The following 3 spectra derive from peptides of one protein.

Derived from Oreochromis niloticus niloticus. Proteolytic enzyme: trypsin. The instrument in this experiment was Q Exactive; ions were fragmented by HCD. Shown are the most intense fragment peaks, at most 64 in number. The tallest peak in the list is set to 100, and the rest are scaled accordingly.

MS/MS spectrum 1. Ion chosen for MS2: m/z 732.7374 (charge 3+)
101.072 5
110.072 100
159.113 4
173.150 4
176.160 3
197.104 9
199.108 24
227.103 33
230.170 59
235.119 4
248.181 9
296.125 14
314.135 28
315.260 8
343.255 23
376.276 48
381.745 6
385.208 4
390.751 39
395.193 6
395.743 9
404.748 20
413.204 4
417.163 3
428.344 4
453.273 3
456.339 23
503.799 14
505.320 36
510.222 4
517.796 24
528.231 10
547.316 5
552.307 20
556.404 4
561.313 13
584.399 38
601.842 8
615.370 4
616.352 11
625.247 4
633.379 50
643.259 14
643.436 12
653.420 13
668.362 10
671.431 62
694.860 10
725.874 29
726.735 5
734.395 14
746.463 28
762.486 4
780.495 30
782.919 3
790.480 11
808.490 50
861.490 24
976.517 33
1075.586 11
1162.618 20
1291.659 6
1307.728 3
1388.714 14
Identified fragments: 101.072 imm(Q), 110.072 imm(H), 199.108 internal-PE-CO, 227.103 internal-PE, 230.170 whole tag, 235.119 internal-HP, 296.125 internal-PES-H2O, 314.135 internal-PES, 315.260 a1, 343.255 b1, 376.276 y1, 395.743 b5-H2O²⁺, 404.748 b5²⁺, 413.204 internal-PESV, 417.163 internal-SVDD, 428.344 a2, 453.273 b6²⁺, 456.339 b2, 505.320 y2, 517.796 b7²⁺, 528.231 internal-PESVD, 552.307 b8-H2O²⁺, 556.404 a3, 561.313 b8²⁺, 584.399 b3, 601.842 b9-H2O²⁺, 615.370 y3-H2O, 616.352 y3-NH3, 633.379 y3, 643.259 internal-PESVDD, 643.436 a4, 653.420 b4-H2O, 668.362 b10²⁺, 671.431 b4, 694.860 y10²⁺, 725.874 b11²⁺, 726.735 precursor-H2O³⁺, 746.463 y4, 780.495 a5, 790.480 b5-H2O, 808.490 b5, 861.490 y5, 976.517 y6, 1075.586 y7, 1162.618 y8, 1291.659 y9, 1388.714 y10
Putative peptide: [+229.1629]-LIQSHPESVDDIQEK[+229.1629]
Probability: 0.99

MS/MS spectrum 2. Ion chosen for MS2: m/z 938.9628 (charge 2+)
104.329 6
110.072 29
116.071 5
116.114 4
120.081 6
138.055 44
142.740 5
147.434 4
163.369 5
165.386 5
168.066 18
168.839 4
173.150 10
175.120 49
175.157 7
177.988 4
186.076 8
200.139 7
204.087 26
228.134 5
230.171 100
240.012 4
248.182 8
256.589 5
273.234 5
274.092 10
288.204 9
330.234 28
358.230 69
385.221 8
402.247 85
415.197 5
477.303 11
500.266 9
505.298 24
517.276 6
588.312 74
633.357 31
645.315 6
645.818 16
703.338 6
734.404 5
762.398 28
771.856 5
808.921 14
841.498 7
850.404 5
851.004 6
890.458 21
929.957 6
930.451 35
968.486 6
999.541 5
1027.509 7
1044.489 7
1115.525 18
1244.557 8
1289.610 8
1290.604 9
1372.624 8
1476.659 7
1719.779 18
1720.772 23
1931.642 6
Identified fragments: 110.072 imm(H), 120.081 imm(F), 175.120 y1, 200.139 internal-NI-CO, 228.134 internal-NI, 230.171 whole tag, 288.204 y2, 330.234 a1, 358.230 b1, 385.221 y3-NH3, 402.247 y3, 477.303 a2, 505.298 b2, 517.276 y4, 588.312 y5, 633.357 b3, 645.315 b9²⁺, 703.338 y6, 734.404 a4, 762.398 b4, 850.404 y7, 890.458 b6, 929.957 precursor-H2O²⁺, 930.451 precursor-NH3²⁺, 1027.509 b7, 1044.489 y9, 1115.525 y10, 1244.557 y11, 1289.610 b9, 1290.604 b9 13C, 1372.624 y12
Putative peptide: [+229.1629]-QFQEAGHFDADNIR
Probability: 0.99

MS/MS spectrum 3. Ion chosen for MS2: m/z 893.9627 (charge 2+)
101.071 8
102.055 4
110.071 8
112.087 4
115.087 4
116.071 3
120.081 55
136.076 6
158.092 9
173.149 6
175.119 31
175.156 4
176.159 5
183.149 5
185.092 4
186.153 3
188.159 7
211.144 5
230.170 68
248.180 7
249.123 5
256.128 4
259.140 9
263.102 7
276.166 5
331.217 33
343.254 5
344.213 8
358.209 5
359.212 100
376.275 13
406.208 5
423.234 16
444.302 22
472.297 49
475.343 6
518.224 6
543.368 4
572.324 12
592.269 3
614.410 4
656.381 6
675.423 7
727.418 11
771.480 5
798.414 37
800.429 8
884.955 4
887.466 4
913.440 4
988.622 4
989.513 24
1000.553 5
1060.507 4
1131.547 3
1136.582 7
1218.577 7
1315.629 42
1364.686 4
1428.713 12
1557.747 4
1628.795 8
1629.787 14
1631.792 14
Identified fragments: 102.055 imm(E), 112.087 imm(R-NH3), 120.081 imm(F), 158.092 y1-NH3, 175.119 y1, 183.149 internal-LP-CO, 185.092 internal-PS, 211.144 internal-LP, 230.170 whole tag, 249.123 internal-FT, 256.128 internal-PSA, 259.140 y2-NH3, 263.102 internal-FD, 276.166 y2, 331.217 a1, 359.212 b1, 406.208 y3-NH3, 423.234 y3, 444.302 a2, 472.297 b2, 518.224 internal-PSAFD, 656.381 b4, 727.418 b5, 798.414 y6, 884.955 precursor-H2O²⁺, 913.440 y7, 989.513 b7, 1060.507 y8, 1131.547 y9, 1136.582 b8, 1218.577 y10, 1315.629 y11, 1364.686 b10, 1428.713 y12
Putative peptide: [+229.1629]-ELPSAFDFVEFTR
Probability: 0.99
Looks chimeric with: [+229.1629]-NLDLDSIIAEVK[+229.1629] (2+, m/z 894.53): 376.275 y1, 475.343 y2, 572.324 b3, 675.423 y4, 800.429 b5, 887.466 b6, 988.622 y7, 1000.553 b7

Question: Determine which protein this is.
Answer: Spectrin alpha chain, non-erythrocytic 1 (SPTAN1, I3JZ89).